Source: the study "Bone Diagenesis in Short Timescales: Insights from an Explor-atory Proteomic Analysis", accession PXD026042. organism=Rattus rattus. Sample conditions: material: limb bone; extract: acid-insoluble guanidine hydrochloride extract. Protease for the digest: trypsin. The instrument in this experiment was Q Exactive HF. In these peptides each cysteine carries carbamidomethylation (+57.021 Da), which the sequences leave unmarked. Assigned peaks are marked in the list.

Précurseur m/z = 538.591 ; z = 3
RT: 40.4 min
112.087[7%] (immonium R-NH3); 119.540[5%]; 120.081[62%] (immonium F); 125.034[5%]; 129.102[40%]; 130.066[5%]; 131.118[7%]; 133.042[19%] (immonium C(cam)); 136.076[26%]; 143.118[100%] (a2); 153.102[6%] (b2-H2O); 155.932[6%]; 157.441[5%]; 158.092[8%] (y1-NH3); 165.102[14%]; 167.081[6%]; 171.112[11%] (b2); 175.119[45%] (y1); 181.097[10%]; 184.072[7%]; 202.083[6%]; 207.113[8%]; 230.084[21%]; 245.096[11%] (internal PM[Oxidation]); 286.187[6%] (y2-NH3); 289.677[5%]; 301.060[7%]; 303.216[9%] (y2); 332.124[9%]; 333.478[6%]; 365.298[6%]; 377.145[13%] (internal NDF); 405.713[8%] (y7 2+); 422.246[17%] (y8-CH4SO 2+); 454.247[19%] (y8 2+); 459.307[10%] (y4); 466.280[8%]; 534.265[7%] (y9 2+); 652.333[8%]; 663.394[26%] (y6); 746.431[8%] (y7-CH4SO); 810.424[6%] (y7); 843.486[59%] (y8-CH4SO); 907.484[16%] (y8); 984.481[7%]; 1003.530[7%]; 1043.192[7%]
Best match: GINDFCPM[Oxidation]GFGVKR
Conf.: highly likely, 95%
Also possible: n/a
Molecular formula: C70H108N20O20S2; Cleavages seen: 8 of 13; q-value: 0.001; Protein: Biglycan (Bgn, P47853); Location: 317-330; Observed mass: 1612.751 Da; Residues whose order the peaks leave open: G1-I2, N3-F5, G9-F10, G11-V12